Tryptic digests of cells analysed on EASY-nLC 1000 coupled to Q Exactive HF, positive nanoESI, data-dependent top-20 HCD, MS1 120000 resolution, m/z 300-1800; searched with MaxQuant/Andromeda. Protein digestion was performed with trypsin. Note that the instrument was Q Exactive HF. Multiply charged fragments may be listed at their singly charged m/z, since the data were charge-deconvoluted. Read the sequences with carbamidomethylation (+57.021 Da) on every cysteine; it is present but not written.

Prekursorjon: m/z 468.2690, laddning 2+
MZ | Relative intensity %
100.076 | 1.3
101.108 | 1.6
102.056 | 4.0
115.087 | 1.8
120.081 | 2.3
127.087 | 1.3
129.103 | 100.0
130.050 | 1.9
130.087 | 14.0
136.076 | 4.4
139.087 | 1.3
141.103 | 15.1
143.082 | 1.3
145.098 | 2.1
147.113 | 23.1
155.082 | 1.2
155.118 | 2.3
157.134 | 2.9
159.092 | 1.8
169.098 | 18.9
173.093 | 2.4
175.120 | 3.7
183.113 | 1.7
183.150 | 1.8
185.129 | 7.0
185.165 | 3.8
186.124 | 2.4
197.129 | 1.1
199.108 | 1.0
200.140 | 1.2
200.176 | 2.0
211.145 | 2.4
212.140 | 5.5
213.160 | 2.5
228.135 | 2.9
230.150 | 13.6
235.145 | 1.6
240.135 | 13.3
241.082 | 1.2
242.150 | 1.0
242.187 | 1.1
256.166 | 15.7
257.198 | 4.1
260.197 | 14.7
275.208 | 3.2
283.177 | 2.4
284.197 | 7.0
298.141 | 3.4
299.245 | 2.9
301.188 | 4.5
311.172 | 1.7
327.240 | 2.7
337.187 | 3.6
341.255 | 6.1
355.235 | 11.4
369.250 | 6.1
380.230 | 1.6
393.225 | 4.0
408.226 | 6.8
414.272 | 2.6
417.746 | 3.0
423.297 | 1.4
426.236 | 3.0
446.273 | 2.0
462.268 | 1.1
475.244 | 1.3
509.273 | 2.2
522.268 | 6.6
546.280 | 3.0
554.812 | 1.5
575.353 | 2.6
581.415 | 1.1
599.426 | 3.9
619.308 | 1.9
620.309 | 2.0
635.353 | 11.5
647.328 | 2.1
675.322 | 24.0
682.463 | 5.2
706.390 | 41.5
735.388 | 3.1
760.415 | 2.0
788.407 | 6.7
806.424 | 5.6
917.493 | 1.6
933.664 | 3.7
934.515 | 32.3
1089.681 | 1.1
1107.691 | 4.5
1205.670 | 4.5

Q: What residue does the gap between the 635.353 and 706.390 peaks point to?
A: Difference 71.037, in line with alanine (A) (residue mass 71.037).

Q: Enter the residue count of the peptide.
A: It has 8 residues.

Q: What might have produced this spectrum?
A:
* TKAIEAFR (99%)

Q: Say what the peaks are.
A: {"y1": 175.12, "y3": 393.23, "y4": 522.27, "y5": 635.35, "y6": 706.39, "y7++": 417.75, "b2": 230.15, "b3": 301.19, "b4": 414.27, "b2-H2O": 212.14, "b3-H2O": 283.18, "immonium K": 101.11, "immonium E": 102.06, "immonium F": 120.08}

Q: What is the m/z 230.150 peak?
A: m/z 230.150 is b2: the first 2 residues (TK), charge 1+.

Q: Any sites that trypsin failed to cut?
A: Yes; the enzyme missed 1, after K2.

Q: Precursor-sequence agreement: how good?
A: Referenced to the computed m/z of 468.2691, the error is -0.2 ppm.

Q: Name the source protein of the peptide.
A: Probable ATP-dependent RNA helicase DDX41 (Ddx41, Q91VN6), residues 472 to 479.